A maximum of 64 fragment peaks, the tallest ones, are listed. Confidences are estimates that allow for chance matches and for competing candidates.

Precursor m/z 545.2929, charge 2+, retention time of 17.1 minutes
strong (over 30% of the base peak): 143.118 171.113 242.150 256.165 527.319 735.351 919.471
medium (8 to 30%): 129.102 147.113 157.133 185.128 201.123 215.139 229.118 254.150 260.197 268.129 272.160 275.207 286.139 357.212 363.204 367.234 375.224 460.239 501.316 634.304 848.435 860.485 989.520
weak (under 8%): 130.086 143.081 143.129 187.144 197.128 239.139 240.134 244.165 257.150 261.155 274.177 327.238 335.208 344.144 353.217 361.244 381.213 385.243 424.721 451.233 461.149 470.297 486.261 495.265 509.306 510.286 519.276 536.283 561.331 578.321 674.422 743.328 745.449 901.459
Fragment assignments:
143.118,a2
171.113,b2
919.471,y8
735.351,y6
242.150,b3
460.239,y8(2+)
129.102,y1-H2O
848.435,y7
147.113,y1
157.133,internal AL-CO
275.207,y2
185.128,internal AL
634.304,y5
215.139,internal LT
451.233,y8-H2O(2+)
519.276,y4
385.243,internal VALT
130.086,y1-NH3
197.128,internal LT-H2O
424.721,y7(2+)
536.283,precursor-H2O(2+)
901.459,y8-H2O
461.149,internal TDDE
187.144,internal LT-CO
What it could be: {"AVALTDDEKK": "99%"}
Chemical formula: C46H80N12O18
Share of listed intensity explained: 55%
Bond coverage: 7 of 9
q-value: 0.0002
Residues the ladder does not order: A1-V2, D7-E8

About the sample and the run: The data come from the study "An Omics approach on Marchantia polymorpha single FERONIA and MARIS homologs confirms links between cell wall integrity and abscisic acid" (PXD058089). The sample was taken from Marchantia polymorpha. Sample details: run type: fraction series; material: thallus with rhizoids; pooled conditions: Tak-1, Tak-2, Mpfer-1, Mpmri-1; extract: strong cation exchange fractionation; fraction: SCX fraction 6. enzyme=trypsin. The measurements used Q Exactive Plus as the mass spectrometer and HCD for fragmentation.